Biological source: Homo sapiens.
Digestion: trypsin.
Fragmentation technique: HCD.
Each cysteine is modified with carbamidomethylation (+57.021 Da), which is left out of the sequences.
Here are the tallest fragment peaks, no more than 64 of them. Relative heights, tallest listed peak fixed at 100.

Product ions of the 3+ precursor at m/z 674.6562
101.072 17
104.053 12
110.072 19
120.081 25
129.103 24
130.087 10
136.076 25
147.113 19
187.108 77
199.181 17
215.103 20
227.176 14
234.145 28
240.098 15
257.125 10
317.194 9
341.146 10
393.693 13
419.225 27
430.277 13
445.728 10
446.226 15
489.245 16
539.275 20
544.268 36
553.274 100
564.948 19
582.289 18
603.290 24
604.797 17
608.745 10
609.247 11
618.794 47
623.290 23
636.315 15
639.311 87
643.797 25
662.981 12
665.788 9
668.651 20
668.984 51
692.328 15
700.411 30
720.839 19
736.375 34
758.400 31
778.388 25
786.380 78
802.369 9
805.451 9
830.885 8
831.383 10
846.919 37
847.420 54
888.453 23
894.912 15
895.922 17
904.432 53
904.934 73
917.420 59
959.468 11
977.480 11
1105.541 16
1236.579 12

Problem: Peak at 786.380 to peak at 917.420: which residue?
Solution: A residue mass of 131.040, that of methionine (M), matches the observed gap of 131.040.

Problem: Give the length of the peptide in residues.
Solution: 18 residues long.

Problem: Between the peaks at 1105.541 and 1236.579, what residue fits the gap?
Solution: Observed 131.038, residue mass 131.040, matched to methionine (M).

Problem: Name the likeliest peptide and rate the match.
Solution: DVDHRLPGSQMFGYGQSK
How sure: very strong, 99%

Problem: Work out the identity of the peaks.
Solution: 101.072: imm(Q); 104.053: imm(M); 110.072: imm(H); 120.081: imm(F); 129.103: y1-H2O; 130.087: y1-NH3; 136.076: imm(Y); 147.113: y1; 187.108: a2; 215.103: b2; 234.145: y2; 393.693: y7++; 419.225: y4; 445.728: b8++; 489.245: b9++; 544.268: b10-H2O++; 553.274: b10++; 564.948: y15+++; 582.289: y5; 603.290: y16+++; 618.794: b11++; 623.290: b5; 636.315: y17+++; 639.311: y6; 643.797: y12++; 668.651: prec-H2O+++; 668.984: prec-NH3+++; 692.328: b12++; 720.839: b13++; 736.375: b6; 778.388: y14++; 786.380: y7; 802.369: b14++; 830.885: b15++; 831.383: b15++ isotope; 846.919: y15++; 847.420: y15++ isotope; 894.912: b16++; 895.922: y16-NH3++; 904.432: y16++; 904.934: y16++ isotope; 917.420: y8; 959.468: b9-H2O; 977.480: b9; 1105.541: b10; 1236.579: b11